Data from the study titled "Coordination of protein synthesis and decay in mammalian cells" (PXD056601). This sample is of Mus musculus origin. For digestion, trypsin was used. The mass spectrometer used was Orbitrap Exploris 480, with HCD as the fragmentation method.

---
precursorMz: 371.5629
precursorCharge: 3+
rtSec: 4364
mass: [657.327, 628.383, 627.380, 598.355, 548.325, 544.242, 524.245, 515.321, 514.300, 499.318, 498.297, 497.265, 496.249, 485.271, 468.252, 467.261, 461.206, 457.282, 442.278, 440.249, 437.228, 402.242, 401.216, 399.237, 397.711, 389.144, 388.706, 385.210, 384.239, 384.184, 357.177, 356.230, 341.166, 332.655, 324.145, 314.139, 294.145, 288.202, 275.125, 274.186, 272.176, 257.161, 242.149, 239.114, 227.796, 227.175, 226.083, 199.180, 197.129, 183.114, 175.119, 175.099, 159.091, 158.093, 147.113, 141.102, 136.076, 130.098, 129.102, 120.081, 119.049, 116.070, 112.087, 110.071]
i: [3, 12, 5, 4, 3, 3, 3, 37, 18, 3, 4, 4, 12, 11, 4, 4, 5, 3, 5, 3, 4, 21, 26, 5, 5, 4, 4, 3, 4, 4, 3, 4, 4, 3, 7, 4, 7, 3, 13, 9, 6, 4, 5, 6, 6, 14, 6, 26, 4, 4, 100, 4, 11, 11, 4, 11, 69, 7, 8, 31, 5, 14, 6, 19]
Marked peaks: 175.12: y1, 274.19: y2, 402.24: y3, 515.32: y4, 356.23: b3, 485.27: b4, 598.36: b5, 158.09: y1-17, 257.16: y2-17, 498.30: y4-17, 467.26: b4-18, 468.25: b4-17, 357.18: LNE internal, 112.09: Imm-R-17
Ranked matches:
1. KLNEILQVR (prob. 0.99)
Modified residues: none | Monoisotopic mass: 1111.6713 Da | Precursor mass error: -4.0 ppm | Bonds covered: 6 of 8 | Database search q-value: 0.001 | Measured neutral mass: 1111.667 Da